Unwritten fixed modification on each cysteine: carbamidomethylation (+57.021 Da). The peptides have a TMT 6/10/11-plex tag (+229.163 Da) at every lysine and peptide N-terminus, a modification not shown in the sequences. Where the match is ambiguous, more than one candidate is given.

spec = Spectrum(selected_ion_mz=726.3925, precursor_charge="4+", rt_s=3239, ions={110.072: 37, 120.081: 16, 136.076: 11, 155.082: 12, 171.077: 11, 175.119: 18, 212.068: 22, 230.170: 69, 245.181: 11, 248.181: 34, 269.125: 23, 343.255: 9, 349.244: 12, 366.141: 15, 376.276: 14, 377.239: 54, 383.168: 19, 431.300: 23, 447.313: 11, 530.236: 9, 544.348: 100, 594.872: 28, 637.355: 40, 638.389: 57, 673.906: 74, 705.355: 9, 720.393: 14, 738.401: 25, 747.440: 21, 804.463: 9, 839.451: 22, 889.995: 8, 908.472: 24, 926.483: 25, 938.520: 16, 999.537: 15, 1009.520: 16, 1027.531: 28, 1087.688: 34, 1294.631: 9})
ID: FPYTTSTPGNNFASTPEGKAK (confidence 0.99)
Error: -2.5 ppm
Intensity explained: 83%
Bonds covered: 16 of 20
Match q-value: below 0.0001
Residues the ladder does not order: P2-Y3, G9-N10, P16-E17, G18-K19
Fragment assignments: y1 376.28 | y2 447.31 | y4(2+) 431.30 | y6 1087.69 | y6(2+) 544.35 | y7(2+) 594.87 | y8(2+) 638.39 | y9(2+) 673.91 | y10(2+) 747.44 | y11(2+) 804.46 | y13(2+) 890.00 | y14(2+) 938.52 | b1 377.24 | b3 637.36 | b4 738.40 | b5 839.45 | b6 926.48 | b7 1027.53 | b4-H2O 720.39 | b6-H2O 908.47 | b7-H2O 1009.52 | a1 349.24 | a7 999.54 | PG internal 155.08 | PGN internal 269.13 | PGNN internal 383.17 | PGNNF internal 530.24 | imm F 120.08 | imm Y 136.08 | tag ion 230.17

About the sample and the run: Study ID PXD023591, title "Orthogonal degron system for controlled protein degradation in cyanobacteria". The biological material was derived from Synechococcus elongatus PCC 7942 = FACHB-805. Acetone precipitation, TFE-assisted reduction/alkylation, trypsin/LysC digestion, C18 StageTip cleanup, TMT labelling and pooling; nanoLC C18 125-min gradient on Q Exactive HF-X, top-15 HCD DDA. Sample details: strain: PCC 7942; method: TMT labelling, nanoLC-MS/MS Q Exactive HF-X, HCD DDA; mixed conditions: uninduced, 2 h induced, 4 h induced degron system (3 replicates each). Proteins were proteolysed with trypsin.